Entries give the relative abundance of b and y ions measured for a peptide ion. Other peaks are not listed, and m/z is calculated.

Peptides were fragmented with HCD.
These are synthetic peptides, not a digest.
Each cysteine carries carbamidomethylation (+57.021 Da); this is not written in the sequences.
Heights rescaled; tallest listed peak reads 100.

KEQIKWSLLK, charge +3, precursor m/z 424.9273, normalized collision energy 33
147.113 100.0 y1;
258.145 9.4 b2;
260.197 54.2 y2;
323.700 2.1 y5 2+;
373.281 17.1 y3;
386.203 22.3 b3;
387.747 7.1 y6 2+;
407.235 5.8 b6 2+;
444.289 2.1 y7 2+;
450.751 5.6 b7 2+;
460.313 68.1 y4;
499.287 33.1 b4;
507.293 5.1 b8 2+;
508.319 2.4 y8 2+;
563.835 22.9 b9 2+;
572.840 15.7 y9 2+;
627.382 12.6 b5;
646.392 74.5 y5;
774.487 20.9 y6;
813.462 2.5 b6;
887.571 8.7 y7;
900.494 3.0 b7;
1013.578 3.4 b8

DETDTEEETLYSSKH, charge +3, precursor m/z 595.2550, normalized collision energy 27
156.077 29.0 y1;
245.077 50.1 b2;
284.172 1.4 y2;
311.153 3.2 y5 2+;
346.124 6.9 b3;
367.695 2.5 y6 2+;
371.204 3.5 y3;
418.219 2.7 y7 2+;
458.236 13.1 y4;
461.151 0.7 b4;
482.740 2.0 y8 2+;
547.262 6.5 y9 2+;
562.199 1.6 b5;
611.783 9.9 y10 2+;
621.299 22.5 y5;
662.307 26.4 y11 2+;
719.820 29.3 y12 2+;
734.383 5.6 y6;
770.344 100.0 y13 2+;
834.865 1.1 y14 2+;
835.431 7.4 y7;
964.473 4.6 y8;
1093.516 5.1 y9;
1222.559 1.4 y10

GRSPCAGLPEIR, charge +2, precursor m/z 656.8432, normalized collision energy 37
175.119 51.1 y1;
214.130 16.7 b2;
288.203 100.0 y2;
301.162 13.9 b3;
506.766 14.6 y9 2+;
514.298 20.6 y4;
550.282 4.9 y10 2+;
627.382 2.8 y5;
684.404 20.9 y6;
686.304 16.7 b7;
755.441 22.1 y7;
799.388 35.1 b8;
896.441 2.7 b9;
915.472 19.6 y8;
1012.524 38.5 y9;
1025.483 62.1 b10;
1099.556 23.3 y10;
1138.567 5.9 b11

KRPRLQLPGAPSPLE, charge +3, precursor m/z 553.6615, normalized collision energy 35
148.060 36.7 y1;
261.145 10.9 y2;
285.203 3.0 b2;
358.197 29.6 y3;
390.254 0.8 b6 2+;
445.229 1.5 y4;
446.796 2.7 b7 2+;
523.833 11.5 b9 2+;
538.357 0.5 b4;
542.282 1.5 y5;
559.351 82.9 b10 2+;
607.878 8.0 b11 2+;
651.394 100.0 b12 2+;
699.920 3.5 b13 2+;
756.462 17.6 b14 2+;
892.584 0.7 b7;
1117.695 0.7 b10

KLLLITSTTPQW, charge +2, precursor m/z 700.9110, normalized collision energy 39
205.097 45.5 y1;
242.186 13.0 b2;
333.156 29.1 y2;
341.747 3.6 b6 2+;
355.270 35.6 b3;
430.208 100.0 y3;
468.354 53.2 b4;
531.256 3.9 y4;
581.438 44.6 b5;
682.486 19.1 b6;
769.518 11.8 b7;
870.566 10.0 b8;
971.614 15.5 b9;
1196.725 2.4 b11